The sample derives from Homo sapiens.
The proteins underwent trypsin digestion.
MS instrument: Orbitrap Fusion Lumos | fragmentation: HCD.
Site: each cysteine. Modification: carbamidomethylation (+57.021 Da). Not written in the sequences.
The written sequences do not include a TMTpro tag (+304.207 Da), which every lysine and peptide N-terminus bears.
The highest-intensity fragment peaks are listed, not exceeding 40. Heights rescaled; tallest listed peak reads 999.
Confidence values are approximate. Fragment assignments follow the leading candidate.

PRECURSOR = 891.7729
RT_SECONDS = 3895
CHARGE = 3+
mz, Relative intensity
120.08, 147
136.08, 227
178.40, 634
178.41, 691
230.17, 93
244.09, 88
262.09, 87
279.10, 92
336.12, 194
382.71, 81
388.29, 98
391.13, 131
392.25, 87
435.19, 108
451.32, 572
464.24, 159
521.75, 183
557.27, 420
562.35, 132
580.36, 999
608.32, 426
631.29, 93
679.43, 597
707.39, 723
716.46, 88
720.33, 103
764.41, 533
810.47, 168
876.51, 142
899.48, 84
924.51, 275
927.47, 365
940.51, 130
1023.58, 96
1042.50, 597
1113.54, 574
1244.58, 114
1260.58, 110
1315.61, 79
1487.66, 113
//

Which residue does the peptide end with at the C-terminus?
Lysine, symbol K.

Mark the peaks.
120.08 -> imm(F), 136.08 -> imm(Y), 244.09 -> AGD internal, 279.10 -> YD internal, 336.12 -> GYD internal, 391.13 -> M(+15.99)AGD internal, 392.25 -> b1, 435.19 -> VGYD internal, 451.32 -> y1, 562.35 -> y2-H2O, 580.36 -> y2, 608.32 -> b3, 679.43 -> y3, 707.39 -> b4, 764.41 -> b5, 810.47 -> y4, 899.48 -> a6, 924.51 -> y5, 927.47 -> b6, 1023.58 -> y6, 1042.50 -> b7, 1113.54 -> b8, 1260.58 -> b9

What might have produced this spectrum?
SSEVGYDAM(+15.99)AGDFVNMVEK
ID confidence: 95%

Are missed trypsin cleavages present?
No site was missed.